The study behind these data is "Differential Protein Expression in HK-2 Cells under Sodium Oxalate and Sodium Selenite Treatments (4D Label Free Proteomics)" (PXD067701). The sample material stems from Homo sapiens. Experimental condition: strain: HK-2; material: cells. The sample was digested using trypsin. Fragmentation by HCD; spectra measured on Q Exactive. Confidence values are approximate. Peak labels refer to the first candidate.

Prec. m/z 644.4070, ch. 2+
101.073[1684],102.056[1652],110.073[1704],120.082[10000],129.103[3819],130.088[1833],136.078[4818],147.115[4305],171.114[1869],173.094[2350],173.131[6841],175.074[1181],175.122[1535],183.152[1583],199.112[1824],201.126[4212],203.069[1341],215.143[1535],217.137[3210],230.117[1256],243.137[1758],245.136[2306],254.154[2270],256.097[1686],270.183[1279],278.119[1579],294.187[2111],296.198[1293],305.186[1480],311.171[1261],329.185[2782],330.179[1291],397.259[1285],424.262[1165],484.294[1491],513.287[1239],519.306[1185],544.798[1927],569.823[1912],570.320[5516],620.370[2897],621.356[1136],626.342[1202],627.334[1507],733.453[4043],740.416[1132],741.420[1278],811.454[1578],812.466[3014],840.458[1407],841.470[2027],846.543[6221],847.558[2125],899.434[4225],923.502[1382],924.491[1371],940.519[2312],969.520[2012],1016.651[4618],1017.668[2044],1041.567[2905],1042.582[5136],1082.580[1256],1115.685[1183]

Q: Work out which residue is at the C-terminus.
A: K = lysine.

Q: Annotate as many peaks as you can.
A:
  147.115 y1 +K
  305.186 y3 +AS
  620.370 y6 +TTI
  733.453 y7 +I
  846.543 y8 +L
  1016.651 y10 +GI
  173.094 b2 +AT
  329.185 b4 +VG
  129.103 y1-18
  130.088 y1-17
  254.154 b3-18
  311.171 b4-18
  424.262 b5-18
  270.183 int VGI

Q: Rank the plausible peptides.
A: ATVGILITTIASK
Estimated probability: 99%
Lower-ranked matches: none found

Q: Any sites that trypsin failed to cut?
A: No missed sites.

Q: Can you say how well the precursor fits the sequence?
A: Taking 644.3978 as the calculated m/z, the error equals +14.4 ppm.

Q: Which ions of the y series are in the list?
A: y1, y3, y6, y7, y8 and y10.